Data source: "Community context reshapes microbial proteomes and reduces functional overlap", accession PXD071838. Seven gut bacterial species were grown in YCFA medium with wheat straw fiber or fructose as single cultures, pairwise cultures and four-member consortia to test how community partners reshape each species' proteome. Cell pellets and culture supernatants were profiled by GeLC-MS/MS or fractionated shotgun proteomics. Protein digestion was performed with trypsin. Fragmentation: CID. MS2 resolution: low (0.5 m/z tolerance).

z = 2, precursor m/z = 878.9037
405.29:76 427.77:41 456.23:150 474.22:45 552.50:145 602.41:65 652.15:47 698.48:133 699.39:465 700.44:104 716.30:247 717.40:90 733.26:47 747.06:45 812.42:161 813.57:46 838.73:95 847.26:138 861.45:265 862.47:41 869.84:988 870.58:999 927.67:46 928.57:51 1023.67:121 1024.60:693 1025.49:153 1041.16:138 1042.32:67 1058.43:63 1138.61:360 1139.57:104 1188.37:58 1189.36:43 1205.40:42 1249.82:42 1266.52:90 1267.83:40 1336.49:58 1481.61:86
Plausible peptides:
1. QM[+15.9949]GSAQNPDIFFQ[+0.9840]TR | 95%
Formula: C75H113N21O26S | Calculated monoisotopic mass: 1755.7886 Da | Error: +2.4 ppm | Species: Butyrivibrio fibrisolvens | Order taken from the database: Q1-A5, Q13-R15
What each peak is:
405.29 76 y3
427.77 41 ?
456.23 150 ?
474.22 45 b5-NH3
552.50 145 y4
602.41 65 b6-NH3
652.15 47 ?
698.48 133 ?
699.39 465 y5
700.44 104 y5 13C
716.30 247 b7-NH3
717.40 90 b7-NH3 13C
733.26 47 b7
747.06 45 ?
812.42 161 y6
813.57 46 y6 13C
838.73 95 ?
847.26 138 ?
861.45 265 ?
862.47 41 ?
869.84 988 parent-H2O(2+)
870.58 999 ?
927.67 46 y7
928.57 51 ?
1023.67 121 ?
1024.60 693 y8
1025.49 153 y8 13C
1041.16 138 ?
1042.32 67 ?
1058.43 63 b10
1138.61 360 y9
1139.57 104 y9 13C
1188.37 58 b11-NH3
1189.36 43 b11-NH3 13C
1205.40 42 b11
1249.82 42 ?
1266.52 90 y10
1267.83 40 ?
1336.49 58 ?
1481.61 86 b13 or y13